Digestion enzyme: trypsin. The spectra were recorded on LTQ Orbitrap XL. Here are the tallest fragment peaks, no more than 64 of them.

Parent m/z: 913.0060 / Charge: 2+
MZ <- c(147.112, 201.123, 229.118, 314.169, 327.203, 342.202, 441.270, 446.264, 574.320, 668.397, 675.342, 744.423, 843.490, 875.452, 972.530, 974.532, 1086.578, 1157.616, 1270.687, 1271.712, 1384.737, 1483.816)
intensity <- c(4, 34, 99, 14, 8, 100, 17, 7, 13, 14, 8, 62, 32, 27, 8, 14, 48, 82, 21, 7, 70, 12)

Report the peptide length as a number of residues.
Number of residues: 17.

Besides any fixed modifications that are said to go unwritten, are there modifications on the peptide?
None to report.

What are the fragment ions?
342.202: b3
229.118: b2
1157.616: y11
1384.737: y13
744.423: y7
1086.578: y10
201.123: a2
843.490: y8
1270.687: y12
441.270: b4
668.397: b6
574.320: y5
1483.816: y14
972.530: y9
327.203: int LVN
446.264: y4
147.112: y1

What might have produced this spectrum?
DLLVNLANEVGLQDAIK
Assignment confidence: confident, 99%